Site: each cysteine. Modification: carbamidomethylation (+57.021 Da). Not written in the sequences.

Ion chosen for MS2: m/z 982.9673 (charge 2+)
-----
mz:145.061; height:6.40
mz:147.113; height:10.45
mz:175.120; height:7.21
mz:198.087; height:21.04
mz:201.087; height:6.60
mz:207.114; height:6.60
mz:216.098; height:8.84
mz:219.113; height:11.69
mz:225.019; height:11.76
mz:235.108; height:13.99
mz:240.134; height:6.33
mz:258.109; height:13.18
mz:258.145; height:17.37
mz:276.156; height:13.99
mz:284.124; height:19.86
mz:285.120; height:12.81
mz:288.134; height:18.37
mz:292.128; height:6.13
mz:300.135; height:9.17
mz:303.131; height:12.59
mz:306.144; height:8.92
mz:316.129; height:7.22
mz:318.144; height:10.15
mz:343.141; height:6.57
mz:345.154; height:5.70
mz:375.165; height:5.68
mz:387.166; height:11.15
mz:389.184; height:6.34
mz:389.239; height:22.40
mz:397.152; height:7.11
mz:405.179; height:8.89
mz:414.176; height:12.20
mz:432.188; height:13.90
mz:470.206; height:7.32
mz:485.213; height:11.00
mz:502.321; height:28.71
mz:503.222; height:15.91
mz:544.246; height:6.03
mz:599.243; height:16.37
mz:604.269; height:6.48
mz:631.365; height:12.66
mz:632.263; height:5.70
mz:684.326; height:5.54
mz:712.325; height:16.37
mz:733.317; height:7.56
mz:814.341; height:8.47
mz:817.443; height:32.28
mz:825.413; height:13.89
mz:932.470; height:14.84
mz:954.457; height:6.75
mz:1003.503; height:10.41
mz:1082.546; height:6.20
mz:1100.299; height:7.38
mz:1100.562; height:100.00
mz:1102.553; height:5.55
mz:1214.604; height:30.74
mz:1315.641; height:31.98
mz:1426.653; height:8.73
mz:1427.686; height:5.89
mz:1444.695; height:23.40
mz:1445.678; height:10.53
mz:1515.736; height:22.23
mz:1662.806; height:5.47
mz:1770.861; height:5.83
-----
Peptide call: GSASFAETNPADWELLEK
Reliability: firm, 99%
Modified residues: none
Theoretical neutral mass: 1963.9163 Da
Mass error: +1.9 ppm
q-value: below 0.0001
Protein match: SDR family NAD(P)-dependent oxidoreductase (OGH68_04265, A0ABY6I1P9)
Measured neutral mass: 1963.920 Da
Explained peaks: 1100.562: y9 | 817.443: y6 | 1315.641: y11 | 1214.604: y10 | 502.321: y4 | 1444.695: y12 | 389.239: y3 | 1515.736: y13 | 198.087: b3-H2O | 284.124: int PAD | 288.134: int WE-CO | 258.145: y2-H2O | 599.243: int PADWE | 712.325: int PADWEL | 503.222: b6-H2O | 932.470: y7 | 235.108: int SF | 276.156: y2 | 432.188: b5-H2O | 285.120: b4-H2O | 631.365: y5 | 303.131: b4 | 219.113: int FA | 147.113: y1 | 1003.503: y8 | 306.144: int ASF | 216.098: b3 | 733.317: b8-H2O | 470.206: int PADW | 316.129: int WE | 954.457: y17++ | 201.087: int AE | 207.114: int SF-CO | 145.061: b2 | 1082.546: y9-H2O | 1427.686: y12-NH3 | 632.263: b7-H2O | 1662.806: y14

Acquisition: Source organism: Streptomyces peucetius subsp. caesius. The sample was digested using trypsin. Instrument: Q Exactive HF, HCD.